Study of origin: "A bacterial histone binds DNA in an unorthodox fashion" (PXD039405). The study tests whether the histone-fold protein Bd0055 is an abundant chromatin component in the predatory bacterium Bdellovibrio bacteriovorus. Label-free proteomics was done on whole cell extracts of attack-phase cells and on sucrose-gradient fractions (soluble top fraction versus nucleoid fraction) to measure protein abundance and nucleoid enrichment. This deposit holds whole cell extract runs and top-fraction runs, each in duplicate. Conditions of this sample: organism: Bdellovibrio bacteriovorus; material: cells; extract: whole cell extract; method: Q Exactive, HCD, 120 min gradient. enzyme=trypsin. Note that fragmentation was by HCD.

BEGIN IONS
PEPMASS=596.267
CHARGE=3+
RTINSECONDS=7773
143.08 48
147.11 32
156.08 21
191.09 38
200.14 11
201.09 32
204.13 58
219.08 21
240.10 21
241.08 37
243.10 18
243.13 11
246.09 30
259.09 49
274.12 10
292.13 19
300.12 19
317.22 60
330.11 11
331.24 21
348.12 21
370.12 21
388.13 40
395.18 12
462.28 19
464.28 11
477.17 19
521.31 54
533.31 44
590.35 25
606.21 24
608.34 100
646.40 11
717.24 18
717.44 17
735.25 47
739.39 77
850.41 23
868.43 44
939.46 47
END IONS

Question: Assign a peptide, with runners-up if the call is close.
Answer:
1. SMEEEEIAEMSGFLGK | high

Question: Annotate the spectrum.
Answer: y1 147.11, y2 204.13, y3 317.22, y4 464.28, y5 521.31, y6 608.34, y7 739.39, y8 868.43, y9 939.46, b2 219.08, b3 348.12, b4 477.17, b5 606.21, b6 735.25, y8-H2O 850.41, b3-H2O 330.11, b6-H2O 717.24, a2 191.09, int. AE 201.09, int. EE-H2O 241.08, int. EI 243.13, int. EE 259.09, int. SGF-H2O 274.12, int. SGF 292.13, int. EEE-H2O 370.12, int. EEE 388.13

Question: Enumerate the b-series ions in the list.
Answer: b2, b3, b4, b5 and b6.

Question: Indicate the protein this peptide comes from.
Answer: Uncharacterized protein (B9G79_06620, A0A1Z3N712, Bdellovibrio bacteriovorus), residues 82 to 97.